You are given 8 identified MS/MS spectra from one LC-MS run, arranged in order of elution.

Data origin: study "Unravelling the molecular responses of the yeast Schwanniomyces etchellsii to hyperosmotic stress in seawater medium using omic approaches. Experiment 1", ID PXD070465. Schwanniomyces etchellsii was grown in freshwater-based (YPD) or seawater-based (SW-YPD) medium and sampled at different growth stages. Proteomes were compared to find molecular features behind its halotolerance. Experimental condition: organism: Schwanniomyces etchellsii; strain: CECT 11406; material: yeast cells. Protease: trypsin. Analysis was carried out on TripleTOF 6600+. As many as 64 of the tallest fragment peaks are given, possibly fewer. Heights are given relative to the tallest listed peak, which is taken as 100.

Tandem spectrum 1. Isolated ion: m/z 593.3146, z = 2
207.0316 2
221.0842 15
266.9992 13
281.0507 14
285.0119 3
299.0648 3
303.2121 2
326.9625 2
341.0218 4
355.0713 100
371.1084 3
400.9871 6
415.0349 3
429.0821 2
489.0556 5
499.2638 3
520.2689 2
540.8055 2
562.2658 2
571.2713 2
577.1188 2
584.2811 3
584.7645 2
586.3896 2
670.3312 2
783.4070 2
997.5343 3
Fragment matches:
y2+ +RK 303.2121
y5+ +DHD 670.3312
y6+ +L 783.4070
y8+ +TL 997.5343
b9++ 520.2689
Call: STTLLDHDRK
Certainty: 90%

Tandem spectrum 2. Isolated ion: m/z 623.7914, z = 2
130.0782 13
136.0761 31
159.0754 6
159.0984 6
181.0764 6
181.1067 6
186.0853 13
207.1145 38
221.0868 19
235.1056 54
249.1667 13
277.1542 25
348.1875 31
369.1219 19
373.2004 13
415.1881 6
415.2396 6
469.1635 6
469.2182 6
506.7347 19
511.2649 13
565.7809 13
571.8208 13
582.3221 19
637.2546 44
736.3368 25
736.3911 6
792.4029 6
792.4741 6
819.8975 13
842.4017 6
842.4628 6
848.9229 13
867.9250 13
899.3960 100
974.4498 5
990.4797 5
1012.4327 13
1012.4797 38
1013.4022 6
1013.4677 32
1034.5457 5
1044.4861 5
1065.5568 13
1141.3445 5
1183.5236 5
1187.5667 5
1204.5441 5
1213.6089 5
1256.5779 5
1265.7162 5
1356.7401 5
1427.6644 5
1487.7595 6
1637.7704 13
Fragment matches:
y6+ 637.2546
y7+ +V 736.3368
y8+ +Y 899.3960
y9+ +I 1012.4797
y9++ 506.7347
b2+ +AY 235.1056
b3+ +I 348.1875
b4+ +Y 511.2649
a2+ 207.1145
internal-AS 159.0754
internal-YI 277.1542
imm(Y) 136.0761
Call: AYIYVC(+57.02)GDASK
Certainty: 90%

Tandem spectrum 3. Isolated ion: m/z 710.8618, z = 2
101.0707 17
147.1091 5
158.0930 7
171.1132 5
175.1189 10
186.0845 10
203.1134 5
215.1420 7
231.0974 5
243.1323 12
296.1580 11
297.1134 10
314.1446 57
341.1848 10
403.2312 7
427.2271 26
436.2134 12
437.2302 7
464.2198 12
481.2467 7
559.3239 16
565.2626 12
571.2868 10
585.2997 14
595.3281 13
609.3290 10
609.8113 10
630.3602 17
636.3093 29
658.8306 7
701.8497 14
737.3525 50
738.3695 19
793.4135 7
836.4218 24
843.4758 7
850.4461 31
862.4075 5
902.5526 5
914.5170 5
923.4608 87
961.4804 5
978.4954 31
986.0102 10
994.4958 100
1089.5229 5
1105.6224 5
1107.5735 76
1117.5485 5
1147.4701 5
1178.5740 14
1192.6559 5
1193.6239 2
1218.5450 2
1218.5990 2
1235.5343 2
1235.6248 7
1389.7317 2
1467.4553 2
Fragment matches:
y1+ +R 175.1189
y5+ 565.2626
y6+ +A 636.3093
y7+ +T 737.3525
y8+ +V 836.4218
y9+ +S 923.4608
y10+ +A 994.4958
y11+ +L 1107.5735
y12+ +Q 1235.6248
b2+ +NA 186.0845
b3+ +Q 314.1446
b4+ +L 427.2271
b6+ +AS 585.2997
y12-NH3+ 1218.5990
y12-H2O++ 609.3290
y12-NH3++ 609.8113
b3-NH3+ 297.1134
b5-NH3+ 481.2467
a2+ 158.0930
p-H2O++ 701.8497
imm(Q) 101.0707
Call: NAQLASVTAEGGFR
Certainty: 99%

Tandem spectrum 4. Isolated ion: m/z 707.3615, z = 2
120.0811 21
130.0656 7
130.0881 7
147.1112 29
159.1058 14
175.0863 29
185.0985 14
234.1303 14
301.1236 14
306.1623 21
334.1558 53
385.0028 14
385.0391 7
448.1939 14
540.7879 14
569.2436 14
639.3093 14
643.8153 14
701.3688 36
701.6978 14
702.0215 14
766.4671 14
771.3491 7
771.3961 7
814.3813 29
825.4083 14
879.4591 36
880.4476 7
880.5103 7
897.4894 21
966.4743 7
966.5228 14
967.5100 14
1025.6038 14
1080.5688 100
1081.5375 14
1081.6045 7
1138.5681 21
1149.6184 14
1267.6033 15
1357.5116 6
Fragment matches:
y1+ +K 147.1112
y8+ 966.5228
y9+ +N 1080.5688
y9++ 540.7879
b2+ +FW 334.1558
b3+ +N 448.1939
b9+ 1138.5681
b10+ +E 1267.6033
y1-NH3+ 130.0881
a2+ 306.1623
imm(F) 120.0811
Call: FWNSNTFKLEK
Certainty: 90%

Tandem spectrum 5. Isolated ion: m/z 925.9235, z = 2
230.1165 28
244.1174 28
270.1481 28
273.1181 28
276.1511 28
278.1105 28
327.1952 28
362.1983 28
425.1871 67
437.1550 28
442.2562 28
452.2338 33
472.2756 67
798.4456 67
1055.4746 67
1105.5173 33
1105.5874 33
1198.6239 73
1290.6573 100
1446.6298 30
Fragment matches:
y2+ +EK 276.1511
y4+ +PV 472.2756
b2+ +NY 278.1105
b3+ +F 425.1871
Call: NYFFENC(+57.02)EFKPVEK
Certainty: 90%

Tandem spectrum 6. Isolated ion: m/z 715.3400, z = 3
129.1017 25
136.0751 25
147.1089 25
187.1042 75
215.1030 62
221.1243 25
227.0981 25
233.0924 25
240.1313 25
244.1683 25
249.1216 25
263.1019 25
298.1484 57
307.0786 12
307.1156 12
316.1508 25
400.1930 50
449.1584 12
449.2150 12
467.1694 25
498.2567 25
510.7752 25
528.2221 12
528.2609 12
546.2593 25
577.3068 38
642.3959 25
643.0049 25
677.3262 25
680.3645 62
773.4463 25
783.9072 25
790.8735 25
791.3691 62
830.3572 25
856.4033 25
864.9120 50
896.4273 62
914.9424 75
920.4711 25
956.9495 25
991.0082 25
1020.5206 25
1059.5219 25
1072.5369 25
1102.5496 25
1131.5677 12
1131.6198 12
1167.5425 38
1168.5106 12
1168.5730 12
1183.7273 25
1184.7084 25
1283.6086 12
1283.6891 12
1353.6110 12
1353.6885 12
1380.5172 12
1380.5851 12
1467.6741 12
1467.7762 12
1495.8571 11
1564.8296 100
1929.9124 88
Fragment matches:
y6++ 400.1930
y7+ +P 896.4273
y10+ +AAE 1167.5425
y11+ +W 1353.6110
y11++ 677.3262
y12+ +N 1467.6741
y13++ +L 790.8735
y15++ +TF 914.9424
y16+ +T 1929.9124
b2+ +DV 215.1030
b3+ +T 316.1508
y1-H2O+ 129.1017
y16-NH3++ 956.9495
b5-H2O+ 546.2593
a2+ 187.1042
Call: DVTTFLNWAAEPEHDDRK
Certainty: 90%

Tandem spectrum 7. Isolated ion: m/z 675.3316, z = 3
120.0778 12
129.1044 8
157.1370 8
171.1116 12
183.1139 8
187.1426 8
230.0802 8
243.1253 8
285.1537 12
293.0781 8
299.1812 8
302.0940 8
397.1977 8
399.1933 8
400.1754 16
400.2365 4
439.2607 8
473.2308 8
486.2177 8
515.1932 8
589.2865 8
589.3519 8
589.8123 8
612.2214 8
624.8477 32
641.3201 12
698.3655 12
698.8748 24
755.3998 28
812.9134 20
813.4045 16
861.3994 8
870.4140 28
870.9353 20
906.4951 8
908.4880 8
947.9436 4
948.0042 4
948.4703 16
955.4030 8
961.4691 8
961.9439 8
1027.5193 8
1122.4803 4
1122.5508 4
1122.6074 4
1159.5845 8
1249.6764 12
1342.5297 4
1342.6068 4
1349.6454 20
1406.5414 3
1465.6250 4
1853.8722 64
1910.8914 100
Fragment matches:
y7+ 906.4951
y11++ 624.8477
y12++ +F 698.3655
y13++ +N 755.3998
y14++ +D 812.9134
y15++ +D 870.4140
y16+ +N 1853.8722
y17+ +G 1910.8914
b2+ +LG 171.1116
b3+ +N 285.1537
b4+ +D 400.1754
y15-H2O++ 861.3994
b6-NH3+ 612.2214
Call: LGNDDNFALASALFDRER
Certainty: 90%

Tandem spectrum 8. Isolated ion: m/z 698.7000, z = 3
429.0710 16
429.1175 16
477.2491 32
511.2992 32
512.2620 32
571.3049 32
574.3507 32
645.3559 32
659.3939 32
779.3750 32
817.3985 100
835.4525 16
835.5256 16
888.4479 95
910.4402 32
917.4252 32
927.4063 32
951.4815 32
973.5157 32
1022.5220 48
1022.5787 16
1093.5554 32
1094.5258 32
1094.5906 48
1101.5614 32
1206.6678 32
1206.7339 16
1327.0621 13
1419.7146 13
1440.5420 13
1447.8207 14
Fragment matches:
y5+ 645.3559
y7+ +GD 817.3985
y8+ +A 888.4479
y13+ 1419.7146
b8+ 951.4815
b9+ +A 1022.5220
b10+ +A 1093.5554
b11+ +I 1206.6678
Call: FDVAKNYIAAIAGDLIDER
Certainty: 90%